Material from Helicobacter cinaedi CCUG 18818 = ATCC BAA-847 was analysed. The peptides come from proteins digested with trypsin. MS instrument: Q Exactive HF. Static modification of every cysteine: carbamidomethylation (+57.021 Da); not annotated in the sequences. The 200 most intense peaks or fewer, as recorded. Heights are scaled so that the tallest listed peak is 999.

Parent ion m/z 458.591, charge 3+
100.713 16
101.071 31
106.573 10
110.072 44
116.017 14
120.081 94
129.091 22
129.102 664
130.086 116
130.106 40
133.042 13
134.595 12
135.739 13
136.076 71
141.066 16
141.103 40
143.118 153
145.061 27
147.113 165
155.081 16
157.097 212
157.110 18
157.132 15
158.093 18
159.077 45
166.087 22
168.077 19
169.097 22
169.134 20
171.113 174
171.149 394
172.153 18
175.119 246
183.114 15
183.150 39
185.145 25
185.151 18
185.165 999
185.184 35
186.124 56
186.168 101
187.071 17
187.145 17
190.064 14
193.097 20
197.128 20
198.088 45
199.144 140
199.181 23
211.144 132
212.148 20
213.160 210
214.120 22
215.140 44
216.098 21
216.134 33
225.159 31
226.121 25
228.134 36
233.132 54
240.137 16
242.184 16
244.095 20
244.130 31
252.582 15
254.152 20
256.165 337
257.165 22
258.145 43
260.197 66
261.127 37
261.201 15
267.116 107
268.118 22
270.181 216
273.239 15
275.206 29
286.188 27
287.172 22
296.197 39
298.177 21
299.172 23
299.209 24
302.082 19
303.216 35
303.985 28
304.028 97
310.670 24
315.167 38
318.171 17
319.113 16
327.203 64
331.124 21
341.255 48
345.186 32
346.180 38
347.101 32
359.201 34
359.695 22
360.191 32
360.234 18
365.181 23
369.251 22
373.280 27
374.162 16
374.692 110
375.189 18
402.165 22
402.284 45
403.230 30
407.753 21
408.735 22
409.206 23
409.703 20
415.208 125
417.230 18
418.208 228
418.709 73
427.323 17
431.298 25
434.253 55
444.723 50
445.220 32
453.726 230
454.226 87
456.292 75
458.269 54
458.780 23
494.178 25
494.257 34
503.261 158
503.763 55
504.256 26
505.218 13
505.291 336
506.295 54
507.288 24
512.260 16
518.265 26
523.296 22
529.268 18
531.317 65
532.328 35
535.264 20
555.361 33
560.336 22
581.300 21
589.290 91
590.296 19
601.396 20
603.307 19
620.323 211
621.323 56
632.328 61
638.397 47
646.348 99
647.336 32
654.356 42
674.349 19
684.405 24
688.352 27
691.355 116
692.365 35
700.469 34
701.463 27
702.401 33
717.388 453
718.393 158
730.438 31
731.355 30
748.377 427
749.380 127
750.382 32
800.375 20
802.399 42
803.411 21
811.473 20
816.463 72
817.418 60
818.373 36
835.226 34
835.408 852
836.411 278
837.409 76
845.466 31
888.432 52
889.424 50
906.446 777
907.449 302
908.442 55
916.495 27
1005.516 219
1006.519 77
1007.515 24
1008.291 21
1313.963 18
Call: VIGVVASGADAMKR, 99%
Formula: C58H104N18O18S; Theoretical neutral mass: 1372.7497 Da; Backbone bonds with an ion: 12 of 13; Source protein: Threonine ammonia-lyase (cysK, A0AAI8MP22); Order not shown by the fragments: V1-I2
Labelled peaks:
129.10: GV-CO internal
130.11: GV-CO internal iso1
141.07: AS-H2O internal
143.12: IG-CO internal
145.06: SG internal
157.10: GV internal
158.09: y1-NH3
159.08: AS internal
171.11: IG internal
171.15: VV-CO internal
172.15: VV-CO internal iso1
175.12: y1
185.17: a2
186.17: a2 iso1
187.07: AD internal
198.09: ASG-H2O internal
199.14: VV internal
213.16: b2
216.10: ASG internal
242.18: a3
244.10: GAD internal
256.17: GVV internal
258.15: VAS internal
270.18: b3
286.19: y2-NH3
303.22: y2
315.17: VASG internal
327.20: GVVA internal
331.12: SGAD internal
341.26: a4
346.18: y6++
369.25: b4
374.69: y7++
409.21: y8-H2O++
417.23: y3-NH3
418.21: y8++
418.71: y8++ iso1
434.25: y3
444.72: y9-H2O++
445.22: y9-H2O++ iso1
453.73: y9++
454.23: y9++ iso1
494.26: y10-H2O++
503.26: y10++
503.76: y10++ iso1
505.29: y4
506.30: y4 iso1
581.30: y12++
620.32: y5
621.32: y5 iso1
691.36: y6
692.37: y6 iso1
731.36: y7-NH3
748.38: y7
749.38: y7 iso1
750.38: y7 iso2
835.41: y8
836.41: y8 iso1
837.41: y8 iso2
888.43: y9-H2O
889.42: y9-NH3
906.45: y9
907.45: y9 iso1
1005.52: y10
1006.52: y10 iso1
1007.52: y10 iso2